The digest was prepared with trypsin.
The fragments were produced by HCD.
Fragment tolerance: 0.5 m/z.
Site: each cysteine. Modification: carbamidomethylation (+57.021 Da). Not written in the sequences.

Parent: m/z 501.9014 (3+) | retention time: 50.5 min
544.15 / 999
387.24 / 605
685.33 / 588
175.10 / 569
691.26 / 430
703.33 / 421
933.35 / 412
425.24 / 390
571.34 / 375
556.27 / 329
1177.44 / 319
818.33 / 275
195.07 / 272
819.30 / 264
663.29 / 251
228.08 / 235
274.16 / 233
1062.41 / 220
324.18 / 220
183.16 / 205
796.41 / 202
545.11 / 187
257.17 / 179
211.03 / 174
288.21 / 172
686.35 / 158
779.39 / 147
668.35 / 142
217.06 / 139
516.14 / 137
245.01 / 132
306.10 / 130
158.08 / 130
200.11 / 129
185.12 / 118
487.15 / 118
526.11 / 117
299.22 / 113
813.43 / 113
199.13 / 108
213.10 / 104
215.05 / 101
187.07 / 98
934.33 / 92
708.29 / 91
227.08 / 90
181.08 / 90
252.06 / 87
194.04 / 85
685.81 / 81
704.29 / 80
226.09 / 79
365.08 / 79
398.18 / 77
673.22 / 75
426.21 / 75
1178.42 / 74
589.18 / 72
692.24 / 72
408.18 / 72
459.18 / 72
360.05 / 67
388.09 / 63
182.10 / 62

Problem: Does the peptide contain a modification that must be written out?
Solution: None.

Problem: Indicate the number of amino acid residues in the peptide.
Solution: Number of residues: 12.

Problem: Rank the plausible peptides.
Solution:
#1 VQVDEDDFMHIR, probability 0.99

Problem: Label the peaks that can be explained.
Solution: 175.10 -> y_1; 288.21 -> y_2; 425.24 -> y_3; 213.10 -> y_3^2; 556.27 -> y_4; 703.33 -> y_5; 818.33 -> y_6; 933.35 -> y_7; 1062.41 -> y_8; 1177.44 -> y_9; 589.18 -> y_9^2; 228.08 -> b_2; 571.34 -> b_5; 158.08 -> y_1-NH3; 408.18 -> y_3-NH3; 685.33 -> y_5-H2O; 211.03 -> b_2-NH3; 200.11 -> a_2; 299.22 -> a_3; 426.21 -> y_3 M+1; 704.29 -> y_5 M+1; 934.33 -> y_7 M+1; 1178.42 -> y_9 M+1

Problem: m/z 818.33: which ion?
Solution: Peak at m/z 818.33, assigned y_6: the last 6 residues (DFMHIR), charge 1+.